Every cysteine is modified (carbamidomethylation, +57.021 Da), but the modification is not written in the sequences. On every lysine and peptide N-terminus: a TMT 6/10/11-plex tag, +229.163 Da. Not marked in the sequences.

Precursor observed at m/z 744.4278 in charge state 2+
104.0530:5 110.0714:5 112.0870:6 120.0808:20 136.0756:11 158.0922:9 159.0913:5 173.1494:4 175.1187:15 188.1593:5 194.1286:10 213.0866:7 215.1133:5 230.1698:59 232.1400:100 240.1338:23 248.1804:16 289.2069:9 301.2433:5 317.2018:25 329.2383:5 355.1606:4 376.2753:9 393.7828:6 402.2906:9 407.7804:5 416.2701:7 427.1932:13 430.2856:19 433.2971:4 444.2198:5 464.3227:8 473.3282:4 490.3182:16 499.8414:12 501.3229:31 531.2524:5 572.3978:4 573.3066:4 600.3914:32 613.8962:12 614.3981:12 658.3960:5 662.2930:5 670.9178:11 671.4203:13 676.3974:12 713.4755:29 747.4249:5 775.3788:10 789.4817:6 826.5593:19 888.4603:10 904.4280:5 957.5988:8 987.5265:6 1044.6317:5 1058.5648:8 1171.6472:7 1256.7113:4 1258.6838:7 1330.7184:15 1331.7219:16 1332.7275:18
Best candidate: SLAVLLMSPDGR [99%]
Mods: only the fixed ones
Calculated mass: 1486.8380 Da
Explained intensity: 59%
Bonds covered: 10 of 11
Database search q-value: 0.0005
Neutral mass: 1486.841 Da
Ion assignments:
y2 232.1400
tag ion 230.1698
b4 600.3914
b3 501.3229
b5 713.4755
b1 317.2018
b2 430.2856
b6 826.5593
y1 175.1187
y4-17 427.1932
y8 888.4603
y7 775.3788
a2 402.2906
y1-17 158.0922
a1 289.2069
y10 1058.5648
b7 957.5988
internal PD 213.0866
y11 1171.6472
y9 987.5265
imm R-17 112.0870
y4 444.2198
y2-17 215.1133
b8 1044.6317
y6 662.2930
y5 531.2524
imm M 104.0530
a3 473.3282
a4 572.3978
b10 1256.7113

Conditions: Source species: Oreochromis niloticus niloticus. Tissue lysis in urea/SDS, reduction, alkylation, trypsin digestion, TMT labelling, pooling, high-pH reversed-phase fractionation, then nanoLC C18 with Q Exactive MS/MS (m/z 350-1300). Recorded for this sample: fraction: 10. Proteolysis was carried out with trypsin. The peptide ions were fragmented by HCD; the mass spectrometer was Q Exactive.